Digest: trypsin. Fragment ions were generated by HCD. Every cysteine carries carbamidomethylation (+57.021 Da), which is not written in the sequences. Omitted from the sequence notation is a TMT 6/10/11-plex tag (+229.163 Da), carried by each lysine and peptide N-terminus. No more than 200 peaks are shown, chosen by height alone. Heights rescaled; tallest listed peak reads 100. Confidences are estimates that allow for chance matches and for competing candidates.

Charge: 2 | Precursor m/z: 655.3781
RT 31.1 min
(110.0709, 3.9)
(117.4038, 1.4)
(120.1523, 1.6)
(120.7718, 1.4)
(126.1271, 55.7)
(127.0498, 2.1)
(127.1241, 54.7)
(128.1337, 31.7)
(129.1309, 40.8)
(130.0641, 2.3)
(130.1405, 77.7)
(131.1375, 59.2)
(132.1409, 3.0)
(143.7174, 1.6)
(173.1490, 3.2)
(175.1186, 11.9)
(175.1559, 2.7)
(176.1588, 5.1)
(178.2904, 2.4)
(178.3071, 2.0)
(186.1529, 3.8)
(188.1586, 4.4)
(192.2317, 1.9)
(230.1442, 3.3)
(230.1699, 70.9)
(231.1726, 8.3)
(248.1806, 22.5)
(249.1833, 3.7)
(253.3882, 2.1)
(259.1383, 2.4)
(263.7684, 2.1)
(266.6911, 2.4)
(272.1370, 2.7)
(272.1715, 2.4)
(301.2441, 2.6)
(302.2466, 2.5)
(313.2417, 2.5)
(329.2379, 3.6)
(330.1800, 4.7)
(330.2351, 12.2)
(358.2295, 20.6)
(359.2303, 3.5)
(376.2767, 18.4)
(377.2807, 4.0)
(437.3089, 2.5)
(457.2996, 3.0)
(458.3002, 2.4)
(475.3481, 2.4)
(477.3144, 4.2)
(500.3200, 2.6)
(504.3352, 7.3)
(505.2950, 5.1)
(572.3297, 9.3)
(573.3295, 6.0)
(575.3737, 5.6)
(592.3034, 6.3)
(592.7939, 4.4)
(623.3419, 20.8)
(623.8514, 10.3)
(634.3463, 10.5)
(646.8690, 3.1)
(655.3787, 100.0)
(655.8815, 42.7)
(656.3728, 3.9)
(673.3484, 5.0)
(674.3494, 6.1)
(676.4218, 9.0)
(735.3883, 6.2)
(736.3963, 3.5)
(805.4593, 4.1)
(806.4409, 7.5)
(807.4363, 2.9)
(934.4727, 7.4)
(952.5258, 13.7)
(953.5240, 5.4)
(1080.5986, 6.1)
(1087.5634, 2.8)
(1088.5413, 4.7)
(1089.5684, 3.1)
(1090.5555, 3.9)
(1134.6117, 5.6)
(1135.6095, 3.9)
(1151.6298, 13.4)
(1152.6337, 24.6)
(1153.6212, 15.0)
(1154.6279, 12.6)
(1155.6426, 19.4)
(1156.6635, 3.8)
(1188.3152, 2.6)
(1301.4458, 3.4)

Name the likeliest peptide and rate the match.
1. QFETAQK [0.99]

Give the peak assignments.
{"126.1271": "tag reporter", "127.1241": "tag reporter", "128.1337": "tag reporter", "129.1309": "tag reporter", "130.1405": "tag reporter", "131.1375": "tag reporter", "132.1409": "tag reporter iso1", "230.1699": "tag ion", "231.1726": "tag ion iso1", "330.2351": "a1", "358.2295": "b1", "359.2303": "b1 iso1", "376.2767": "y1", "377.2807": "y1 iso1", "504.3352": "y2", "505.2950": "b2", "575.3737": "y3", "634.3463": "b3", "646.8690": "parent-NH3++", "655.3787": "parent++", "655.8815": "parent++ iso1", "676.4218": "y4", "735.3883": "b4", "736.3963": "b4 iso1", "805.4593": "y5", "934.4727": "b6", "952.5258": "y6", "953.5240": "y6 iso1"}